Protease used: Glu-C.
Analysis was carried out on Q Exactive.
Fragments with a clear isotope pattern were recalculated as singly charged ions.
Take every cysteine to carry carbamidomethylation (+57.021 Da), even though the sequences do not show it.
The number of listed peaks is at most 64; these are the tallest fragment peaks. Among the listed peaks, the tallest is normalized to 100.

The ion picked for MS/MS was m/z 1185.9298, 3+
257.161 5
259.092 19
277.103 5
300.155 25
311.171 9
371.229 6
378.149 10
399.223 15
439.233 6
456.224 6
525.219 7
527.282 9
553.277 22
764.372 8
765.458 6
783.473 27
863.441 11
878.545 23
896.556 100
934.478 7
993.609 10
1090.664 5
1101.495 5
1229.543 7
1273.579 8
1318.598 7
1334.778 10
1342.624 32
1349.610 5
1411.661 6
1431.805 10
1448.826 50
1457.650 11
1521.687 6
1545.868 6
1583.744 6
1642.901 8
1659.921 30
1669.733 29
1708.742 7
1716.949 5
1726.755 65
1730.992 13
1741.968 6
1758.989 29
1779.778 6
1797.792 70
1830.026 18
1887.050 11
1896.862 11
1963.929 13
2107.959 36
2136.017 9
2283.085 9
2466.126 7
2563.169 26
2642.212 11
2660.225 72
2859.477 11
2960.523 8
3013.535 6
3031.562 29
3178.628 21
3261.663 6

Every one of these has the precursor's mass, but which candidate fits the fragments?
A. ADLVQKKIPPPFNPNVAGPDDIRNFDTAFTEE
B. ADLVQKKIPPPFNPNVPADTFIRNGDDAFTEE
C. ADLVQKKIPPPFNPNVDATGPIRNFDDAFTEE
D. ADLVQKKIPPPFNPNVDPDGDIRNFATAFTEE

Result: A, ADLVQKKIPPPFNPNVAGPDDIRNFDTAFTEE. Totals of matched b and y ions: 32 for A, 24 for B, 24 for C and 25 for D.

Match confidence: secure, 99%
Peaks accounted for: b8+ at 896.556, y24+ at 2660.225, y16+ at 1797.792, y15+ at 1726.755, b13+ at 1448.826, y19+ at 2107.959, y11+ at 1342.624, b15+ at 1659.921, b16+ at 1758.989, b28+ at 3031.562, y14+ at 1669.733, b7+ at 783.473, y23+ at 2563.169, b3+ at 300.155, b8-H2O+ at 878.545, PPPFN internal at 553.277, b29+ at 3178.628, y2-H2O+ at 259.092, b17+ at 1830.026, b4+ at 399.223, a16+ at 1730.992, b18+ at 1887.050, y24-H2O+ at 2642.212, y12+ at 1457.650, y17+ at 1896.862, b26+ at 2859.477, y3+ at 378.149, b12+ at 1334.778, b9+ at 993.609, b13-NH3+ at 1431.805, PNV internal at 311.171, b5+ at 527.282, y23-NH3++ at 1273.579, b15-NH3+ at 1642.901, b27+ at 2960.523, y15-H2O+ at 1708.742, y10+ at 1229.543, y4+ at 525.219, y22+ at 2466.126, b16-NH3+ at 1741.968, b14+ at 1545.868, PPPF internal at 439.233, b7-H2O+ at 765.458, y16-H2O+ at 1779.778, b30-H2O+ at 3261.663, b28-H2O+ at 3013.535, PPFN internal at 456.224, a4+ at 371.229, b10+ at 1090.664, y2+ at 277.103, QK internal at 257.161